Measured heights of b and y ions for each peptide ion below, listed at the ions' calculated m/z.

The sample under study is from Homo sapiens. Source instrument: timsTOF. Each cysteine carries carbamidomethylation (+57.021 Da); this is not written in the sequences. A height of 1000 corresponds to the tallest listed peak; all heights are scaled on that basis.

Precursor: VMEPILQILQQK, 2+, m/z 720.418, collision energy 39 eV
mz 403.230 abund 1000 = y_3, mz 516.314 abund 420 = y_4, mz 629.398 abund 966 = y_5, mz 757.457 abund 477 = y_6, mz 870.541 abund 909 = y_7
mz 983.625 abund 602 = y_8, mz 1080.678 abund 443 = y_9

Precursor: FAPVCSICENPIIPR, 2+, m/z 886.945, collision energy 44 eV
mz 272.172 abund 956 = y_2, mz 385.256 abund 755 = y_3, mz 575.265 abund 1000 = b_5, mz 595.393 abund 355 = y_5, mz 662.297 abund 144 = b_6
mz 709.436 abund 467 = y_6, mz 838.478 abund 144 = y_7, mz 998.509 abund 800 = y_8, mz 1358.656 abund 1000 = y_11

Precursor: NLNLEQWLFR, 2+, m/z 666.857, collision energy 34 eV
mz 228.134 abund 735 = b_2, mz 322.187 abund 602 = y_2, mz 342.177 abund 969 = b_3, mz 435.271 abund 857 = y_3, mz 455.261 abund 623 = b_4
mz 584.304 abund 673 = b_5, mz 621.351 abund 1000 = y_4, mz 749.409 abund 775 = y_5, mz 878.452 abund 673 = y_6, mz 991.536 abund 571 = y_7
mz 1011.526 abund 561 = b_8, mz 1105.579 abund 439 = y_8

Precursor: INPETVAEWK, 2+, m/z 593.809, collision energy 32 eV
mz 333.192 abund 802 = y_2, mz 533.272 abund 83 = y_4, mz 632.340 abund 512 = y_5, mz 733.388 abund 1000 = y_6, mz 862.430 abund 479 = y_7
mz 959.483 abund 620 = y_8

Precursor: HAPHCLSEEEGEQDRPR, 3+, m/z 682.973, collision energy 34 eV
mz 209.103 abund 209 = b_2, mz 306.156 abund 233 = b_3, mz 428.273 abund 229 = y_3, mz 429.215 abund 199 = y_7++, mz 443.215 abund 360 = b_4
mz 493.736 abund 305 = y_8++, mz 531.227 abund 260 = b_9++, mz 558.257 abund 205 = y_9++, mz 595.748 abund 288 = b_10++, mz 622.779 abund 247 = y_10++
mz 666.295 abund 253 = y_11++, mz 671.358 abund 130 = y_5, mz 722.837 abund 562 = y_12++, mz 802.852 abund 503 = y_13++, mz 803.362 abund 127 = b_7
mz 857.422 abund 486 = y_7, mz 871.382 abund 226 = y_14++, mz 888.374 abund 370 = b_15++, mz 919.908 abund 1000 = y_15++, mz 932.404 abund 171 = b_8
mz 955.427 abund 562 = y_16++, mz 1061.447 abund 390 = b_9

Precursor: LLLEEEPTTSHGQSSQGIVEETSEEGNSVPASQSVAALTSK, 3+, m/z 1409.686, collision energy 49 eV
mz 519.314 abund 291 = y_5, mz 590.351 abund 640 = y_6, mz 598.345 abund 546 = b_5, mz 727.387 abund 1000 = b_6, mz 776.451 abund 105 = y_8
mz 1046.506 abund 558 = y_21++, mz 1062.579 abund 826 = y_11, mz 1159.632 abund 326 = y_12, mz 1534.713 abund 686 = b_29++

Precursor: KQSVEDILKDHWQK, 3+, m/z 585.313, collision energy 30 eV
mz 275.171 abund 260 = y_2, mz 344.193 abund 321 = b_3, mz 421.219 abund 600 = y_6++, mz 461.251 abund 515 = y_3, mz 477.761 abund 352 = y_7++
mz 534.303 abund 1000 = y_8++, mz 572.304 abund 424 = b_5, mz 591.817 abund 497 = y_9++, mz 598.310 abund 473 = y_4, mz 647.344 abund 176 = b_11++
mz 687.331 abund 509 = b_6, mz 705.872 abund 339 = y_11++, mz 713.337 abund 279 = y_5, mz 740.383 abund 746 = b_12++, mz 749.388 abund 406 = y_12++
mz 800.415 abund 636 = b_7, mz 804.412 abund 515 = b_13++, mz 813.418 abund 552 = y_13++, mz 841.432 abund 485 = y_6, mz 913.499 abund 158 = b_8
mz 954.516 abund 115 = y_7

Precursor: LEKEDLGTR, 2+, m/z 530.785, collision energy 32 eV
mz 333.188 abund 713 = y_3, mz 446.272 abund 1000 = y_4, mz 500.271 abund 378 = b_4, mz 561.299 abund 972 = y_5, mz 615.298 abund 420 = b_5
mz 690.342 abund 741 = y_6, mz 818.437 abund 720 = y_7, mz 886.452 abund 266 = b_8, mz 947.479 abund 343 = y_8

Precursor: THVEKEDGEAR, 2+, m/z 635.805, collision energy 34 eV
mz 239.114 abund 972 = b_2, mz 338.182 abund 576 = b_3, mz 432.220 abund 1000 = y_4, mz 467.225 abund 387 = b_4, mz 547.247 abund 557 = y_5
mz 676.290 abund 764 = y_6, mz 724.362 abund 547 = b_6, mz 804.385 abund 557 = y_7, mz 839.389 abund 670 = b_7, mz 896.411 abund 189 = b_8
mz 933.427 abund 849 = y_8, mz 1032.496 abund 547 = y_9

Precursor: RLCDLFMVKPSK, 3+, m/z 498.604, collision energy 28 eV
mz 270.192 abund 193 = b_2, mz 331.198 abund 361 = y_3, mz 430.223 abund 335 = b_3, mz 459.293 abund 506 = y_4, mz 475.281 abund 301 = y_8++
mz 545.250 abund 1000 = b_4, mz 558.361 abund 219 = y_5, mz 658.334 abund 232 = b_5, mz 689.401 abund 240 = y_6, mz 805.403 abund 481 = b_6
mz 836.470 abund 215 = y_7, mz 936.443 abund 133 = b_7